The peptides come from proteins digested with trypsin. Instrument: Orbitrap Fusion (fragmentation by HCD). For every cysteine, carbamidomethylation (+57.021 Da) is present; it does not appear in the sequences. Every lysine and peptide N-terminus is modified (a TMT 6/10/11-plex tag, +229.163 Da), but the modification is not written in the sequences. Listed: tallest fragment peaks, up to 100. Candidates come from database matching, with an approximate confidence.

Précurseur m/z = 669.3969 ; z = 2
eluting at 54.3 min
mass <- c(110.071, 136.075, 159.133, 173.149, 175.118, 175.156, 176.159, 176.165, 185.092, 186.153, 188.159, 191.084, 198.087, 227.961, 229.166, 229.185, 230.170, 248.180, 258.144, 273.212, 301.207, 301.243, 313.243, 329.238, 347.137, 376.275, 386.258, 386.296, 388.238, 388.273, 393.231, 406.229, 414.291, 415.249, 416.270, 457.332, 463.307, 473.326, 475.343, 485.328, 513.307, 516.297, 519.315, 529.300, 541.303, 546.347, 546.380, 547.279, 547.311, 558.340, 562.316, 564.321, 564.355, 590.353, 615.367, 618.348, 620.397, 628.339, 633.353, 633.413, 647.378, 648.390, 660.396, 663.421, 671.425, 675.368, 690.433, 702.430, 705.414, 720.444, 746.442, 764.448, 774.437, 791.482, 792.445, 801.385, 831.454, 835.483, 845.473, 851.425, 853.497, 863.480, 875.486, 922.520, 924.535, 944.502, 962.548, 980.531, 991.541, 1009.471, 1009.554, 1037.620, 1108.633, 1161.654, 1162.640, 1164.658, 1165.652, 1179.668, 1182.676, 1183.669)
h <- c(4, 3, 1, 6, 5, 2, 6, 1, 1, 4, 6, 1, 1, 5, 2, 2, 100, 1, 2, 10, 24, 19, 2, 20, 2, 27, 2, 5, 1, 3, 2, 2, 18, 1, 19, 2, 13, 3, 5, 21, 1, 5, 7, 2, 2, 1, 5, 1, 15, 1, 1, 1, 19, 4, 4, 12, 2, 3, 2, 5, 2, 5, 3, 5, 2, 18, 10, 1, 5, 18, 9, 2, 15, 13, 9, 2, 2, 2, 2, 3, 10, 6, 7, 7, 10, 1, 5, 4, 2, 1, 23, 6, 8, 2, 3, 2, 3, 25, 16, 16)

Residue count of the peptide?
A total of 9 residues.

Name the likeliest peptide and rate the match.
VSMAGVTSK
Certainty: secure
Could also be: n/a

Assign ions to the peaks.
230.170 is tag ion, 258.144 is internal GVT, 301.243 is a1+, 329.238 is b1+, 347.137 is internal SMAG, 376.275 is y1+, 388.273 is a2+, 416.270 is b2+, 463.307 is y2+, 519.315 is a3+, 529.300 is b3-H2O+, 546.347 is y3-H2O+, 547.311 is b3+, 564.355 is y3+, 590.353 is a4+, 618.348 is b4+, 647.378 is a5+, 660.396 is precursor-H2O++, 663.421 is y4+, 675.368 is b5+, 702.430 is y5-H2O+, 720.444 is y5+, 746.442 is a6+, 774.437 is b6+, 791.482 is y6+, 875.486 is b7+, 922.520 is y7+, 944.502 is b8-H2O+, 991.541 is y8-H2O+, 1009.554 is y8+

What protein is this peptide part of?
Aspartate aminotransferase (Got2-RA, H5V866), residues 410 to 418 (not unique: other genes encoding it, 1).